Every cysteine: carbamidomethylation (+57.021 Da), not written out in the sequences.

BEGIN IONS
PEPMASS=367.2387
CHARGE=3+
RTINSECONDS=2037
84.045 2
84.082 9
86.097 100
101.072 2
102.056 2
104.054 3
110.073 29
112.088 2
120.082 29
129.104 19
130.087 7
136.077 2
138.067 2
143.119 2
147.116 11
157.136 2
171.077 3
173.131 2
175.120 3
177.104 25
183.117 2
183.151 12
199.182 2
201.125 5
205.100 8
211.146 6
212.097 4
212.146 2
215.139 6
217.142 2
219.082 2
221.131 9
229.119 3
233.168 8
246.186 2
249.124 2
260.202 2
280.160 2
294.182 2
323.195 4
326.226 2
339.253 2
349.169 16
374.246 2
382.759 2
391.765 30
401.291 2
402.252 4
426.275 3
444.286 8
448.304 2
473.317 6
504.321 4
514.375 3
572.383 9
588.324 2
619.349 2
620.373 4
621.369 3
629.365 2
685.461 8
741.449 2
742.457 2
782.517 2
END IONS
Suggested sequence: GFIPLKPTVK
Certainty: very strong
Modifications: none
Share of listed intensity explained: 65%
Cleavages seen: 7 of 9
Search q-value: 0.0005
Precursor neutral mass: 1098.694 Da
Specificity: one end was not made by the enzyme
Stretches of unproven order: G1-F2, P7-T8
Matched peaks: immonium K-NH3 = 84.08 | immonium L/I = 86.10 | immonium F = 120.08 | y(1)-H2O = 129.10 | y(1)-NH3 = 130.09 | y(1) = 147.12 | internal TV-CO = 173.13 | a(2) = 177.10 | internal TV-H2O = 183.12 | internal IP-CO = 183.15 | internal TV = 201.13 | b(2) = 205.10 | internal IP = 211.15 | y(2) = 246.19 | y(7)-H2O++ = 382.76 | y(7)++ = 391.77 | y(4)-H2O = 426.28 | y(4) = 444.29 | y(8)++ = 448.30 | y(5) = 572.38 | y(6) = 685.46 | y(7) = 782.52

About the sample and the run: Organism: Homo sapiens. Sample details: strain: HK-2; material: cells. The enzyme used for digestion was trypsin. Note that the data were acquired on Q Exactive with HCD fragmentation.